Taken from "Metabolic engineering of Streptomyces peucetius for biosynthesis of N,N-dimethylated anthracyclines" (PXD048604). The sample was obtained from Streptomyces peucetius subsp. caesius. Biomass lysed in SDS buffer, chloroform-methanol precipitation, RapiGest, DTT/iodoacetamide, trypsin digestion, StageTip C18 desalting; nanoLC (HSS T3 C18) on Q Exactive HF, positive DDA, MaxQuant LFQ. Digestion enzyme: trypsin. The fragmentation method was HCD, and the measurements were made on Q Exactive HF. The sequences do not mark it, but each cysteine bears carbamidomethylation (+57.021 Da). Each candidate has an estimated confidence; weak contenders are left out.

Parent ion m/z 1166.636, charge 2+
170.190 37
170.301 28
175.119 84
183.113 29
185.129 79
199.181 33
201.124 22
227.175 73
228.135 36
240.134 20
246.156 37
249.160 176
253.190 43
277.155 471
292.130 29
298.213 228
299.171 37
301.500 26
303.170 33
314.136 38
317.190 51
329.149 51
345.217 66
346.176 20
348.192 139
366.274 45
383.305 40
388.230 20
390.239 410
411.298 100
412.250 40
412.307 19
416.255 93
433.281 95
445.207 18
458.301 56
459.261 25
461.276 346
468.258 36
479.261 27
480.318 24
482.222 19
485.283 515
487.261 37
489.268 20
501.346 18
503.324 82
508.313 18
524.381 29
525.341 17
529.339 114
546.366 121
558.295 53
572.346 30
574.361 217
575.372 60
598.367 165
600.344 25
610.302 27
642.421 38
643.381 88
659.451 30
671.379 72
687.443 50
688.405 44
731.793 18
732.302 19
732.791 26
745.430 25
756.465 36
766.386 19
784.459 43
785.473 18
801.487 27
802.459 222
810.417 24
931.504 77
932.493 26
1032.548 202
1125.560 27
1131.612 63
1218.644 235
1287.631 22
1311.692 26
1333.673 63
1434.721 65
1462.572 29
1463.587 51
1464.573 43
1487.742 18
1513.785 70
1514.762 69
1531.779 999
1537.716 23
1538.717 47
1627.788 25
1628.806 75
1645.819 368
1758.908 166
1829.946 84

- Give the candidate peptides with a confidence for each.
  LYLLALNPTDSVTEGFLPAAAR (confidence 0.99)

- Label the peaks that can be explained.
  {"y15": 1531.779, "y5": 485.283, "b2": 277.155, "b3": 390.239, "y16": 1645.819, "int(YLLA)": 461.276, "y12": 1218.644, "int(LLA)": 298.213, "y8": 802.459, "b5": 574.361, "y10": 1032.548, "a2": 249.160, "y17": 1758.908, "y6": 598.367, "a5": 546.366, "int(LLAL)": 411.298, "y1": 175.119, "y18": 1829.946, "b4": 503.324, "int(LA)": 185.129, "y9": 931.504, "y16-NH3": 1628.806, "int(LL)": 227.175, "b14-NH3": 1513.785, "y15-NH3": 1514.762, "y14": 1434.721, "y13": 1333.673, "y11": 1131.612, "y3": 317.190, "b6": 687.443, "b7-NH3": 784.459, "int(PTD)": 314.136, "y2": 246.156, "int(ALN)": 299.171, "y5-NH3": 468.258, "int(LN)": 228.135, "int(LL-CO)": 199.181, "a6": 659.451, "int(VT-H2O)": 183.113, "b7": 801.487, "y7": 745.430, "int(VT)": 201.124, "y4": 388.230, "int(PAA)": 240.134, "y15++": 766.386}

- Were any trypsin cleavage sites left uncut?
  None present.

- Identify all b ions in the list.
  b2, b3, b4, b5, b6 and b7.

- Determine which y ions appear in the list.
  y1, y2, y3, y4, y5, y6, y7, y8, y9, y10, y11, y12, y13, y14, y15, y16, y17 and y18.

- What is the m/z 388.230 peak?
  The identity of the m/z 388.230 peak is y4: the last 4 residues (AAAR), charge 1+.